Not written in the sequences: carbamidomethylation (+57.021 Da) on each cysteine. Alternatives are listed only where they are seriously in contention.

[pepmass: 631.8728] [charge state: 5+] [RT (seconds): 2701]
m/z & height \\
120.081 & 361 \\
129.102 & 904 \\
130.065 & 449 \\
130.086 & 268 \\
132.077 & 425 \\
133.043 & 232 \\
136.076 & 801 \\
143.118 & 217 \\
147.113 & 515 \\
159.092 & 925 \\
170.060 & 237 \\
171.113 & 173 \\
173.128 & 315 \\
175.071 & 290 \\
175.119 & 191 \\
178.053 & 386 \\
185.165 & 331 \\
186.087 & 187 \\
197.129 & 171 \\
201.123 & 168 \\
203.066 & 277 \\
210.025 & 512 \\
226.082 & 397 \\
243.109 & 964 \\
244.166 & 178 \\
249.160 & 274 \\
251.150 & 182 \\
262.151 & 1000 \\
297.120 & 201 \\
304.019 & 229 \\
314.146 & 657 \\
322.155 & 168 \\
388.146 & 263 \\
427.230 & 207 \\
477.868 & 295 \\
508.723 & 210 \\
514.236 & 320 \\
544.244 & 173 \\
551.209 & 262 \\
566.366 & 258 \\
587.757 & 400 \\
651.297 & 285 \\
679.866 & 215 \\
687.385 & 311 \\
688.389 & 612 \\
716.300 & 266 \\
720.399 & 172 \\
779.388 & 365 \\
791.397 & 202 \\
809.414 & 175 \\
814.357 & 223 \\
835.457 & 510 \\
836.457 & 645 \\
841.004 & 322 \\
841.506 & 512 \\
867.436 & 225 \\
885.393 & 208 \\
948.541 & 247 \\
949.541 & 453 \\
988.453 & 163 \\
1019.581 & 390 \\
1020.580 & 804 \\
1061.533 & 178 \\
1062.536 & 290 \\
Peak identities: {"y(1) +R": 175.119, "y(2) +S": 262.151, "y(4) +HD": 514.236, "y(5) +H": 651.297, "y(6) +Y": 814.357, "y(7) +A": 885.393, "y(8)++ +M": 508.723, "y(9)++ +A": 544.244, "y(10)++ +S": 587.757, "y(12)++ +PC": 716.300, "y(12)+++": 477.868, "b(2) +DS": 203.066, "b(4) +GQ": 388.146, "b(5) +Y": 551.209, "a(2)": 175.071, "C(cam) immonium": 133.043, "Y immonium": 136.076, "W immonium": 159.092}
Candidate: DSGQYWPSIYHTMASPCSAMAYHHDSR
Posterior probability: 99%
Modifications: only the fixed ones
Molecular formula: C136H191N39O43S3
Theoretical neutral mass: 3154.3120 Da
Precursor mass error: +4.9 ppm
Backbone bonds with an ion: 13 of 26
Protein's organism: Homo sapiens
Neutral mass: 3154.328 Da
Stretches of unproven order: D1-S2, G3-Q4, W6-S15, P16-C17, H24-D25

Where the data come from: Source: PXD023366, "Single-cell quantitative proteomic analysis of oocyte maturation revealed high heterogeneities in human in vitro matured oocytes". Species: Homo sapiens. Recorded for this sample: material: oocyte (single cell); time: germinal vesicle stage; treatment: none (immature). The digest was prepared with trypsin. Instrument = Q Exactive HF; fragmentation = HCD.